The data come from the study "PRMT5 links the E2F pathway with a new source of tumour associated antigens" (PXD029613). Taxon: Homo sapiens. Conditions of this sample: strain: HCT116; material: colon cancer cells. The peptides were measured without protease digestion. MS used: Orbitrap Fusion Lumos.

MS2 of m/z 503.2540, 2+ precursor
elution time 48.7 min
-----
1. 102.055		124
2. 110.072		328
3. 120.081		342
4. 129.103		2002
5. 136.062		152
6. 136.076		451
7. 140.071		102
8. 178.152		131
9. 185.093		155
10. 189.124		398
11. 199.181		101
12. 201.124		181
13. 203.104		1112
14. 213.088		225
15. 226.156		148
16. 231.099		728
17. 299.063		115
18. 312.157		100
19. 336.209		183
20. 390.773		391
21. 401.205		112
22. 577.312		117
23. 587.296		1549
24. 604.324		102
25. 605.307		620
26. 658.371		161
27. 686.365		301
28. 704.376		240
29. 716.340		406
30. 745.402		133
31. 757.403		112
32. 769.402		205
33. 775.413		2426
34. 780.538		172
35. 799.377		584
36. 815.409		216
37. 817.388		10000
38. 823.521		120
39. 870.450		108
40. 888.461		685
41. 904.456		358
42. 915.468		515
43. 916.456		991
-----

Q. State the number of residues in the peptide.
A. Its length is 9 residues.

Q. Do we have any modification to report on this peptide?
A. The answer is no.

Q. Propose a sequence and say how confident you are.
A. TEARFPDVA (confidence 99%)

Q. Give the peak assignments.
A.
* 817.388 = b7+
* 775.413 = y7+
* 587.296 = b5-H2O+
* 203.104 = a2+
* 916.456 = b8+
* 231.099 = b2+
* 888.461 = a8+
* 605.307 = b5+
* 799.377 = b7-H2O+
* 189.124 = y2+
* 904.456 = y8+
* 120.081 = imm(F)
* 686.365 = y6-H2O+
* 704.376 = y6+
* 213.088 = b2-H2O+
* 102.055 = imm(E)
* 577.312 = a5+
* 401.205 = y4+
* 757.403 = y7-H2O+
* 312.157 = int(PDV)

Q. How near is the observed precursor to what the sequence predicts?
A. Expected m/z 503.2536; deviation +0.7 ppm.

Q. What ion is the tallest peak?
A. The annotation at m/z 817.388 is b7+, which stands for the first 7 residues (TEARFPD), charge 1+.